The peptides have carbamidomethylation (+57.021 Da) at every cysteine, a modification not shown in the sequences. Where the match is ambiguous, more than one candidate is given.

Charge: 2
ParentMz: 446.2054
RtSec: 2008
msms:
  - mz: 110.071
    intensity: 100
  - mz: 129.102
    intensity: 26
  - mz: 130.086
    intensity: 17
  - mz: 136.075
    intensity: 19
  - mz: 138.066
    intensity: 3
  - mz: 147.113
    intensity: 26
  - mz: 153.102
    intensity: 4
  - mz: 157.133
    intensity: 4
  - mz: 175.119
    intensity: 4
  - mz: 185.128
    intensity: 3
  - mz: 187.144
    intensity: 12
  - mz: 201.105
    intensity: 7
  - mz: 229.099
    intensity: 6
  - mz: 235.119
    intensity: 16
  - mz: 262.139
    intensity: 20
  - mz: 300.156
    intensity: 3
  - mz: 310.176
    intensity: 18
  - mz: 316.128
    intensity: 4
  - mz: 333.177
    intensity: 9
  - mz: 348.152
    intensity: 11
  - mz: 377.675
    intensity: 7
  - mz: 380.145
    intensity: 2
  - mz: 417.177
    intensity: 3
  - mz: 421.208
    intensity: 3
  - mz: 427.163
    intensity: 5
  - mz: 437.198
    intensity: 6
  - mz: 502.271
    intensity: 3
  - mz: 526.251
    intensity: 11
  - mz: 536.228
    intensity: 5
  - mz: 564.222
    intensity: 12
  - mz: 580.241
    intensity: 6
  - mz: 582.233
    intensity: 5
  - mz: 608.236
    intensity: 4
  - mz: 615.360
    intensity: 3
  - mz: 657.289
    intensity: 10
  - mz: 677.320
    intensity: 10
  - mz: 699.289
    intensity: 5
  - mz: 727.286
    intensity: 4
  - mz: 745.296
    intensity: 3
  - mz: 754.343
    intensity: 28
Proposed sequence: HPMSEYK [99%]
Modified residues: none
Formula: C39H58N10O12S
Error: +0.7 ppm
Share of listed intensity explained: 76%
Bond coverage: 5 of 6
From protein: Procollagen galactosyltransferase 1 (Colgalt1, Q8K297)
Precursor neutral mass: 890.396 Da
Order taken from the database: S4-E5
Peak assignments:
y1 147.113
y2 310.176
y4 526.251
y5 657.289
y6 754.343
y6^2+ 377.675
b2 235.119
b5 582.233
b6 745.296
y1-H2O 129.102
y1-NH3 130.086
y3-H2O 421.208
b3-H2O 348.152
b5-H2O 564.222
b6-H2O 727.286
parent-H2O^2+ 437.198
PM-CO internal 201.105
PM internal 229.099
SEY internal 380.145
PMSEY internal 608.236
imm. H 110.071
imm. Y 136.075

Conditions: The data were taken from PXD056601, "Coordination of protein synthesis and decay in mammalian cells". organism=Mus musculus. Protease for the digest: trypsin. MS2 spectra: HCD, acquired on Orbitrap Exploris 480.